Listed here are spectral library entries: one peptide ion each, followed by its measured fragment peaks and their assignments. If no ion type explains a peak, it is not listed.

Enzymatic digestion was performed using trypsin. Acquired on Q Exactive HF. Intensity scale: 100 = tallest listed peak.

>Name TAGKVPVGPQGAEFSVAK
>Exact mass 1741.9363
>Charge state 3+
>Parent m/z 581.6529
# Mass	height %	annotation
129.102	100.0	y1-H2O+
145.097	75.8	a2+
169.134	40.4	internal-VP-CO
186.123	36.6	internal-GK
808.419	34.0	y8+
173.092	30.2	b2+
457.275	24.6	b5+
218.150	23.3	y2+
120.081	21.5	imm. F
226.119	20.6	internal-PQ
147.113	19.0	y1+
197.128	18.6	internal-VP
919.451	16.0	y9-NH3+
155.082	15.7	b2-H2O+
404.250	14.3	y4+
439.265	13.0	b5-H2O+
130.086	12.6	y1-NH3+
554.324	11.4	b6+
680.359	11.4	y6+
201.123	10.0	y2-NH3+
551.319	9.8	y5+
1090.554	9.7	y11+
653.397	9.5	b7+
710.416	9.4	b8+
692.411	8.6	b8-H2O+
200.138	8.6	y2-H2O+
283.139	8.5	internal-GPQ
358.207	8.4	b4+
254.151	8.0	internal-PVG
317.218	7.9	y3+
1286.654	7.8	y13+
201.087	6.6	internal-AE
277.116	6.4	internal-EF
249.124	6.3	internal-EF-CO
936.465	6.3	y9+
751.394	6.1	y7+
257.162	5.5	internal-AGK
END
Match confidence: 99%